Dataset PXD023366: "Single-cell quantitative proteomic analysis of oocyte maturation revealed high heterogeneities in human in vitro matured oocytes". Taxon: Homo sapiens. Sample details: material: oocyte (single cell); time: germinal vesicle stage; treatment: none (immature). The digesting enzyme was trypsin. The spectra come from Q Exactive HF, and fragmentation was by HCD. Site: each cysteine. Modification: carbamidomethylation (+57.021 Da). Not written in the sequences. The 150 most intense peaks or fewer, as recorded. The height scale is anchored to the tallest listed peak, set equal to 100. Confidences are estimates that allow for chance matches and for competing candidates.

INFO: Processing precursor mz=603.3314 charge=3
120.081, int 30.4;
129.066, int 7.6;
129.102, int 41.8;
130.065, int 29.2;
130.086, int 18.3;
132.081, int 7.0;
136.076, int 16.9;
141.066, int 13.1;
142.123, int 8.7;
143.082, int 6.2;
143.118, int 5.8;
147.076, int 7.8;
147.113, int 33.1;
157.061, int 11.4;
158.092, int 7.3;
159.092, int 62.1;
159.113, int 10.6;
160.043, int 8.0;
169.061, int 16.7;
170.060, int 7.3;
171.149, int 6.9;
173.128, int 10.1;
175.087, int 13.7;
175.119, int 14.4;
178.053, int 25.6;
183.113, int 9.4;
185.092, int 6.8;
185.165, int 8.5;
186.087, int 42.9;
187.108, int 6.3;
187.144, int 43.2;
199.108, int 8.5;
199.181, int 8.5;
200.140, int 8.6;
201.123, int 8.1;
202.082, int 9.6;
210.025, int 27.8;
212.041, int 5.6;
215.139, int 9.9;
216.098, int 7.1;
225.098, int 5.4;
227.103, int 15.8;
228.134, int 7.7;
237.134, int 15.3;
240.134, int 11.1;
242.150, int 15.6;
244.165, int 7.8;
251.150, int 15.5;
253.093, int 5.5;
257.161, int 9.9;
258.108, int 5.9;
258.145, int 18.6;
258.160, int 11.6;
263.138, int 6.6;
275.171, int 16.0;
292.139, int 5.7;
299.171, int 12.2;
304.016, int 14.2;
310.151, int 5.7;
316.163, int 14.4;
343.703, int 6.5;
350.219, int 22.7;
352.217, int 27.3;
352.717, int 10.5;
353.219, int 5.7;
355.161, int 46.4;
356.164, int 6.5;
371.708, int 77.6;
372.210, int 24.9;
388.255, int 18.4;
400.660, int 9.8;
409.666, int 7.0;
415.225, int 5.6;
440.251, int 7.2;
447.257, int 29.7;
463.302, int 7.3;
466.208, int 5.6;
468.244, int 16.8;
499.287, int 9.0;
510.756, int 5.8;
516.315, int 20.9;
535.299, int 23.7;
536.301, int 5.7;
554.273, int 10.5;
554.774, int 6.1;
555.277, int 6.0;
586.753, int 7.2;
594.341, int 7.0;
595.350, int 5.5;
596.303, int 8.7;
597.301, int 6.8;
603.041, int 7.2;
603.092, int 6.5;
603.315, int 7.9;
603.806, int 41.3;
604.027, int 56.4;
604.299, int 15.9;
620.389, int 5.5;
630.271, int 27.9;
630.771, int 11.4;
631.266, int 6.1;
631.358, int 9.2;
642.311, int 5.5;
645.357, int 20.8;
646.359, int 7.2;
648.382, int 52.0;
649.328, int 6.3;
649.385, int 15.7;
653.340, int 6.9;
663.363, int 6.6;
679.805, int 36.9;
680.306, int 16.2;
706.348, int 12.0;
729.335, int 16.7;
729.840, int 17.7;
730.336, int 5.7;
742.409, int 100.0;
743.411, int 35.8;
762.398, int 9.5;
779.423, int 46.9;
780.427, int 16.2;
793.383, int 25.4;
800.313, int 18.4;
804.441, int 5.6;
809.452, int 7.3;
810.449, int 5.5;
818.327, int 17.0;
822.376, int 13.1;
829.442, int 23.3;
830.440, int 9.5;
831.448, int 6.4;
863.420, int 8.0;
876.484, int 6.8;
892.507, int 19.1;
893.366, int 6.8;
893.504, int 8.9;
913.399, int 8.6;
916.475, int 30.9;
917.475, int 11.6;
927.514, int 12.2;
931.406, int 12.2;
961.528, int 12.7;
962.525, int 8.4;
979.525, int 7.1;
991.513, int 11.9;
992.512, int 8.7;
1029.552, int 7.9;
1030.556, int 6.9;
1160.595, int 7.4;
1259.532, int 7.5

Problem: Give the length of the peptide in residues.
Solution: 16 residues.

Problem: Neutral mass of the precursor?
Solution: It comes to 1806.972 Da, via (m/z − 1.00728) × 3.

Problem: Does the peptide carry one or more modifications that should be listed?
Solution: Nope.

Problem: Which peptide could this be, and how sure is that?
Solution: ANIVHLMLSSPEQIQK (confidence 99%)

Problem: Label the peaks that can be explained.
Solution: y6 (742.409) | y6++ (371.708) | b6 (648.382) | b7 (779.423) | int PEQ (355.161) | b2 (186.087) | y1-H2O (129.102) | y6 M+1 (743.411) | y1 (147.113) | y8 (916.475) | y6++ M+1 (372.210) | b5 (535.299) | y7 (829.442) | int IVH (350.219) | y4 (516.315) | y5 (645.357) | b8 (892.507) | y2-NH3 (258.145) | y3 (388.255) | y1-NH3 (130.086) | int PEQI (468.244) | b2-NH3 (169.061) | b7 M+1 (780.427) | y2 (275.171) | b6 M+1 (649.385) | b9-H2O (961.528) | b3 (299.171) | y8 M+1 (917.475) | y2-H2O (257.161) | b7-NH3 (762.398) | y7 M+1 (830.440) | b6-NH3 (631.358) | y4-NH3 (499.287) | b8 M+1 (893.504) | int PEQIQ (596.303) | b9-H2O M+1 (962.525) | y9 (1029.552) | y10 (1160.595) | a2 (158.092) | int IVHL (463.302) | y5 M+1 (646.359) | y9 M+1 (1030.556) | int PEQIQ M+1 (597.301) | int PEQ M+1 (356.164) | y7 M+2 (831.448) | b5 M+1 (536.301) | y7++ (415.225) | a6 (620.389)

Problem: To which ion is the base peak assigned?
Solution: That peak, m/z 742.409, is y6: the last 6 residues (PEQIQK), charge 1+.

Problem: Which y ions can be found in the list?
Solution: y1, y2, y3, y4, y5, y6, y7, y8, y9 and y10.

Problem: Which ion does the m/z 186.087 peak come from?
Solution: It is b2 at m/z 186.087: the first 2 residues (AN), charge 1+.